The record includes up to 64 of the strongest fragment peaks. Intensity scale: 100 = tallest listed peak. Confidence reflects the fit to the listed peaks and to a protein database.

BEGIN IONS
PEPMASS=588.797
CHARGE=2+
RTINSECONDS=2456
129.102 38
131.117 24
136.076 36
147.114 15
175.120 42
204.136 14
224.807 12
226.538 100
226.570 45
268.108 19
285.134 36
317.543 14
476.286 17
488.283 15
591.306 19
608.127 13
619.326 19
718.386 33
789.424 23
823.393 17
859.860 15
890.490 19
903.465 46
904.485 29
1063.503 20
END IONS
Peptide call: IC[+57.0215]NAVMLAER
P(correct): 0.99
PTMs: carbamidomethylation on C2 | Molecular formula: C48H85N15O15S2 | Calculated mass: 1175.5791 Da | Intensity explained: 29%
Marked peaks:
175.120	y(1)
488.283	y(4)
619.326	y(5)
718.386	y(6)
789.424	y(7)
903.465	y(8)
1063.503	y(9)

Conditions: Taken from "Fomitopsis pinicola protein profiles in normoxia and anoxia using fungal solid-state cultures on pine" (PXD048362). Sample from Fomitopsis pinicola. Enzyme: trypsin. Mass spectrometer used: Orbitrap Exploris 480.